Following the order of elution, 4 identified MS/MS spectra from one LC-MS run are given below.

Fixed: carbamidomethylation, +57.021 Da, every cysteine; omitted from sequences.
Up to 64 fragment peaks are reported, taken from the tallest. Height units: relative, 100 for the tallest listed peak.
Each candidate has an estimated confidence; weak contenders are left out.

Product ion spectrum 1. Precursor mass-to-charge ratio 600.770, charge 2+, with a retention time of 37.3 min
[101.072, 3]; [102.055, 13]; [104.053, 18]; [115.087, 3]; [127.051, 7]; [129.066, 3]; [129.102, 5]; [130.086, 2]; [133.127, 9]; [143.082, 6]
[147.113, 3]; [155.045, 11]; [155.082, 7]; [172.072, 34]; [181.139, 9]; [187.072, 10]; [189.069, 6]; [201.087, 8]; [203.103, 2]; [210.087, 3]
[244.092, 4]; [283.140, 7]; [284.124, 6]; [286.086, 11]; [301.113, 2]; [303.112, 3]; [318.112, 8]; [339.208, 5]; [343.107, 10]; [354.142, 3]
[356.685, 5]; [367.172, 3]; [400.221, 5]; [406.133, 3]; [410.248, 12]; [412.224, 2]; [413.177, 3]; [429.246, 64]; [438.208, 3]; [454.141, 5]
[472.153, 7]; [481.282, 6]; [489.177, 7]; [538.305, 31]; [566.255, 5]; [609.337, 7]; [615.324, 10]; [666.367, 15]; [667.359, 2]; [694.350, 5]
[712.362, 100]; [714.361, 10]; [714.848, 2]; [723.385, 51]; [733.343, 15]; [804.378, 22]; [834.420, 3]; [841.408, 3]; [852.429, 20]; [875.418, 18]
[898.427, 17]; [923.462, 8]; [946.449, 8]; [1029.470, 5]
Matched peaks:
147.11	y(1) +K
429.25	y(4) +PGQ
712.36	y(7) +PGE
356.69	y(7)(2+)
841.41	y(8) +E
898.43	y(9) +G
1029.47	y(10) +M
172.07	b(2) +GN
303.11	b(3) +M
489.18	b(5) +GE
129.10	y(1)-H2O
130.09	y(1)-NH3
412.22	y(4)-NH3
694.35	y(7)-H2O
155.05	b(2)-NH3
286.09	b(3)-NH3
343.11	b(4)-NH3
472.15	b(5)-NH3
155.08	int PG
187.07	int GE
189.07	int MG
283.14	int PGQ
284.12	int GEP
318.11	int MGE
566.26	int PGEPGQ
101.07	imm. Q
102.06	imm. E
104.05	imm. M
Likeliest peptide: GNMGEPGEPGQK [secure, 99%]
Bonds covered: 6 of 11

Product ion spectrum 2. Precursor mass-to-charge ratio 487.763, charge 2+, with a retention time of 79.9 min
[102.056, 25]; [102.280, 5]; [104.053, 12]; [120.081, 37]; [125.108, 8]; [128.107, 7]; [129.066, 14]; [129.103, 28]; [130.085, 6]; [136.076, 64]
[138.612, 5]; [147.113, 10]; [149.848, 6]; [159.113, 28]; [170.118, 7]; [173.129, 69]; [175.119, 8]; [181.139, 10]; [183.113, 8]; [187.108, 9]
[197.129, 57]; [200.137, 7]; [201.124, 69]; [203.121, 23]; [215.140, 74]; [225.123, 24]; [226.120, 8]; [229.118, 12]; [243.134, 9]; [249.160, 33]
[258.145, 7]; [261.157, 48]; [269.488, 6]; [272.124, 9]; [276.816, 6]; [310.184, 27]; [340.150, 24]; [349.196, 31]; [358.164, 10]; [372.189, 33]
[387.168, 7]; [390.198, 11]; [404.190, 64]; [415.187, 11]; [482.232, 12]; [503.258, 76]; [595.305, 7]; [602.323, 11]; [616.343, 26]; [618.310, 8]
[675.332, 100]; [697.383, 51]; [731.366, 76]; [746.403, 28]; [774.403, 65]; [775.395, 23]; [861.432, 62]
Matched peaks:
147.11	y(1) +K
261.16	y(2) +N
390.20	y(3) +E
618.31	y(5) +DI
675.33	y(6) +G
774.40	y(7) +V
861.43	y(8) +S
201.12	b(2) +LS
129.10	y(1)-H2O
130.09	y(1)-NH3
372.19	y(3)-H2O
183.11	b(2)-H2O
173.13	a(2)
272.12	int VGD
340.15	int DIE-H2O
358.16	int DIE
102.06	imm. E
Likeliest peptide: LSVGDIENK [secure, 99%]
Bonds covered: 7 of 8

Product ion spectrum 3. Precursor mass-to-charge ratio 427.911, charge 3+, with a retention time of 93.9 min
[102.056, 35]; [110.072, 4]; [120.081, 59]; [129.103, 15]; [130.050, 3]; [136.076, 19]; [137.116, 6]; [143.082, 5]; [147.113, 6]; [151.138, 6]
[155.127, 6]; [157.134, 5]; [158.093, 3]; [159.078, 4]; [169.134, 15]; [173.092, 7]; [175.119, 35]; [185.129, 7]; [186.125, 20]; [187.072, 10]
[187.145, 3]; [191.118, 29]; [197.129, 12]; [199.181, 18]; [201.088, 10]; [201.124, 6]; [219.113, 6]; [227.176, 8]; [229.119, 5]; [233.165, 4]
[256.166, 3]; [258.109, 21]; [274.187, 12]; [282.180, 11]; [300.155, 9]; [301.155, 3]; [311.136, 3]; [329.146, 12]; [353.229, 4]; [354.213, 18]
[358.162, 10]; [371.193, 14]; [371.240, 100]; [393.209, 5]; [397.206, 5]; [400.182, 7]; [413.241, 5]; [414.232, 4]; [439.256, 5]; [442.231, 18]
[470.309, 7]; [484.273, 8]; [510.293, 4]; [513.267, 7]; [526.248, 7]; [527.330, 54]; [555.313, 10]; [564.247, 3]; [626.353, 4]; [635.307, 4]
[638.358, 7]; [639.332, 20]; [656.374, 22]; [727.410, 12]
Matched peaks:
175.12	y(1) +R
274.19	y(2) +V
371.24	y(3) +P
186.13	y(3)(2+)
470.31	y(4) +V
527.33	y(5) +G
656.37	y(6) +E
727.41	y(7) +A
227.18	b(2) +IL
413.24	b(4) +AD
484.27	b(5) +A
555.31	b(6) +A
626.35	b(7) +A
158.09	y(1)-NH3
353.23	y(3)-H2O
354.21	y(3)-NH3
638.36	y(6)-H2O
199.18	a(2)
143.08	int AA
157.13	int LA-CO
159.08	int AD-CO
169.13	int VP-CO
173.09	int AE-CO
185.13	int LA
187.07	int AD
197.13	int VP
201.09	int AE
258.11	int ADA
300.16	int LAD
329.15	int ADAA
371.19	int LADA
102.06	imm. E
Likeliest peptide: ILADAAAEGVPVR [secure, 99%]
Bonds covered: 10 of 12

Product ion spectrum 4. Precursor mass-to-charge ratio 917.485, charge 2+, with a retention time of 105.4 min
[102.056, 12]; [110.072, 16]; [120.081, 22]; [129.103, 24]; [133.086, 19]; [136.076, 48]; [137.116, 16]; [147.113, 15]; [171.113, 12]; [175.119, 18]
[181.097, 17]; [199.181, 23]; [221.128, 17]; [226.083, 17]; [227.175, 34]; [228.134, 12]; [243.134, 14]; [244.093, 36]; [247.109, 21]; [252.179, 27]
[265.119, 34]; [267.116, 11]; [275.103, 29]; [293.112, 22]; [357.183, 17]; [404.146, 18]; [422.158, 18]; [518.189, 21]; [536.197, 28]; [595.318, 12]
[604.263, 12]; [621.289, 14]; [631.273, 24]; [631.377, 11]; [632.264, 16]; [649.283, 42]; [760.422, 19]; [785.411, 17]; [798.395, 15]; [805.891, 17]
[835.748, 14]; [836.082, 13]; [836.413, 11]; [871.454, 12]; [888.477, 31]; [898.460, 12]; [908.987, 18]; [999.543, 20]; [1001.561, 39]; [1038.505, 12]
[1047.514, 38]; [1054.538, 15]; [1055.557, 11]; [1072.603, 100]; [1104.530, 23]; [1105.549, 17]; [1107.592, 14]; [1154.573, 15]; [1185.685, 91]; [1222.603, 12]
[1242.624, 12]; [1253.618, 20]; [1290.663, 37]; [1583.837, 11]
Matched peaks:
147.11	y(1) +K
631.38	y(5)
760.42	y(6) +E
888.48	y(7) +Q
1001.56	y(8) +L
1072.60	y(9) +A
1185.69	y(10) +I
293.11	b(2) +EY
422.16	b(3) +E
536.20	b(4) +N
649.28	b(5) +I
129.10	y(1)-H2O
871.45	y(7)-NH3
275.10	b(2)-H2O
404.15	b(3)-H2O
518.19	b(4)-H2O
631.27	b(5)-H2O
632.26	b(5)-NH3
102.06	a(1)
265.12	a(2)
621.29	a(5)
199.18	int II-CO
226.08	int EN-H2O
227.18	int II
228.13	int NI
243.13	int EL
244.09	int EN
136.08	imm. Y
Likeliest peptide: EYENIIALQENELKK [secure, 99%]
Bonds covered: 10 of 14

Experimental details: The sample originates from Homo sapiens. Enzyme: trypsin. Frag. method: HCD.